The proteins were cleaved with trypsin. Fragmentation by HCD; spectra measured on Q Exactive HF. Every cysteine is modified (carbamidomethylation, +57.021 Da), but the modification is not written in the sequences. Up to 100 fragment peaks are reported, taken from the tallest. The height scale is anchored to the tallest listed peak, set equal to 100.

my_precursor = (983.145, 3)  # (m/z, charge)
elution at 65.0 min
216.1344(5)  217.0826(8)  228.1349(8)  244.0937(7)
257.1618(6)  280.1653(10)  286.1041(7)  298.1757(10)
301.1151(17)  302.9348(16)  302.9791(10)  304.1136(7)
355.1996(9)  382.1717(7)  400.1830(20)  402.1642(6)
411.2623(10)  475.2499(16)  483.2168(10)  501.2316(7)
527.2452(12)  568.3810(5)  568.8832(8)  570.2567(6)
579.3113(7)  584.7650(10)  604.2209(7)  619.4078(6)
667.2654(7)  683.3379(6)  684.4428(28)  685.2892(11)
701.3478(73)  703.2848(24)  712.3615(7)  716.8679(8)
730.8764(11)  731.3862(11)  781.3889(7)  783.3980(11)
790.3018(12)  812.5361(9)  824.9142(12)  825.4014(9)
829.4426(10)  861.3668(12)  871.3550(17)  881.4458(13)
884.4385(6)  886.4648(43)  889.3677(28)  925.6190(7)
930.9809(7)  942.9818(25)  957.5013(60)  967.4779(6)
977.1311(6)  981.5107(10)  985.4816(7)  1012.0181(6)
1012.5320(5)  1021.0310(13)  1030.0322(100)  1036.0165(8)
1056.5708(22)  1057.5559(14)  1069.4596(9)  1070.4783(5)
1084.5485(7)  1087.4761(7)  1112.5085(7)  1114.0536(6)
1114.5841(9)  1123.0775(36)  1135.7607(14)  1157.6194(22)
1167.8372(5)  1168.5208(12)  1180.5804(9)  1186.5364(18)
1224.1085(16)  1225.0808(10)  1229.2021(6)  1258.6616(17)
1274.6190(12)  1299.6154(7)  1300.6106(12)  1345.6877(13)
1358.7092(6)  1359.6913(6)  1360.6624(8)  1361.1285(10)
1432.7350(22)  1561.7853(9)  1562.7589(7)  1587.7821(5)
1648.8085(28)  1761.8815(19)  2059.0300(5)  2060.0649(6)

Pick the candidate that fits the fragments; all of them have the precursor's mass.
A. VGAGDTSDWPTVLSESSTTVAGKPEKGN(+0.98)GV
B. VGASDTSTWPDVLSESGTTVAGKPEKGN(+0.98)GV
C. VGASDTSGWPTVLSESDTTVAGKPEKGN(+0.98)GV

A, sequence VGAGDTSDWPTVLSESSTTVAGKPEKGN(+0.98)GV.

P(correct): 95%
Fragment matches: internal DT = 217.0826 | b3 = 228.1349 | internal AGD = 244.0937 | internal AGK = 257.1618 | internal PTV-H2O = 280.1653 | internal DTS-H2O = 286.1041 | internal PTV = 298.1757 | internal GAGD = 301.1151 | internal DTS = 304.1136 | internal KPE = 355.1996 | b5-H2O = 382.1717 | b5 = 400.1830 | internal PTVL = 411.2623 | y5 = 475.2499 | b6-H2O = 483.2168 | b6 = 501.2316 | internal PEKGN(+0.98) = 527.2452 | b7-H2O = 570.2567 | y12^2 = 579.3113 | y7-H2O = 683.3379 | b8-H2O = 685.2892 | y7 = 701.3478 | b8 = 703.2848 | y15^2 = 716.8679 | y16^2 = 781.3889 | y17^2 = 824.9142 | y8 = 829.4426 | b9-H2O = 871.3550 | y18^2 = 881.4458 | y9 = 886.4648 | b9 = 889.3677 | y19^2 = 930.9809 | y10 = 957.5013 | prec-H2O^3 = 977.1311 | y20^2 = 981.5107 | y21-H2O^2 = 1021.0310 | y21^2 = 1030.0322 | y11 = 1056.5708 | b11-H2O = 1069.4596 | b11 = 1087.4761 | y22-H2O^2 = 1114.0536 | y22^2 = 1123.0775 | y12 = 1157.6194 | b12-H2O = 1168.5208 | y23^2 = 1180.5804 | b12 = 1186.5364 | y24^2 = 1224.1085 | y13 = 1258.6616 | y25^2 = 1274.6190 | b13 = 1299.6154 | b13 13C = 1300.6106 | y14 = 1345.6877 | y27^2 = 1360.6624 | y15 = 1432.7350 | y16 = 1561.7853 | y17 = 1648.8085 | y18 = 1761.8815 | y21 = 2059.0300